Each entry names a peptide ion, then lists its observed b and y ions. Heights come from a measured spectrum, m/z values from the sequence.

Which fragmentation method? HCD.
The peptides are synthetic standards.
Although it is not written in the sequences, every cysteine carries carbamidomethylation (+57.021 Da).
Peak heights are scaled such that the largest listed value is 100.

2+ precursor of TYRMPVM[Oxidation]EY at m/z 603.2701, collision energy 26
	895.416 [100] b7
	748.381 [83] b6
	182.081 [43] y1
	1024.459 [41] b8
	448.212 [37] b7^2
	512.733 [37] b8^2
	552.260 [30] b4
	458.159 [29] y3
	941.422 [22] y7
	421.219 [19] b3
	654.280 [16] y5
	311.124 [15] y2
	785.321 [7] y6
	265.118 [6] b2
	374.694 [6] b6^2
	325.160 [4] b5^2

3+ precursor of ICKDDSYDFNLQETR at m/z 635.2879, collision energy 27
	533.268 [100] y4
	646.352 [65] y5
	760.395 [60] y6
	405.209 [40] y3
	499.200 [38] b8^2
	997.393 [35] b8
	276.167 [27] y2
	907.463 [21] y7
	629.756 [17] b10^2
	1022.490 [15] y8
	274.122 [14] b2
	895.886 [12] y14^2
	572.734 [10] b9^2
	719.303 [10] b6
	323.680 [9] y5^2
	1258.505 [9] b10
	175.119 [8] y1
	686.298 [8] b11^2
	815.871 [8] y13^2
	882.366 [8] b7
	632.271 [7] b5
	1144.462 [7] b9
	454.235 [6] y7^2
	517.244 [5] b4
	267.138 [3] y4^2
	380.701 [3] y6^2
	441.687 [3] b7^2
	360.155 [2] b6^2
	402.217 [2] b3
	750.327 [1] b12^2
	865.372 [1] b14^2
	1371.589 [1] b11

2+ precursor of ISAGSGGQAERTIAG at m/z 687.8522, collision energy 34
	959.490 [100] y10
	1103.544 [85] y12
	1174.581 [75] y13
	1261.613 [67] y14
	1046.522 [57] y11
	717.389 [55] y7
	201.123 [51] b2
	902.469 [39] y9
	517.309 [25] y5
	646.352 [24] y6
	147.076 [22] y2
	845.448 [19] y8
	1115.544 [16] b12
	329.182 [10] b4
	558.276 [9] b12^2
	272.160 [8] b3
	1014.496 [6] b11

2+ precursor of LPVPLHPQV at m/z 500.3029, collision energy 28
	690.393 [100] y6
	443.761 [43] y8^2
	211.144 [28] b2
	789.462 [25] y7
	343.198 [21] y3
	886.515 [16] y8
	310.213 [12] b3
	345.700 [9] y6^2
	657.408 [7] b6
	480.257 [5] y4
	395.235 [3] y7^2
	441.763 [3] b8^2
	593.341 [2] y5
	407.265 [1] b4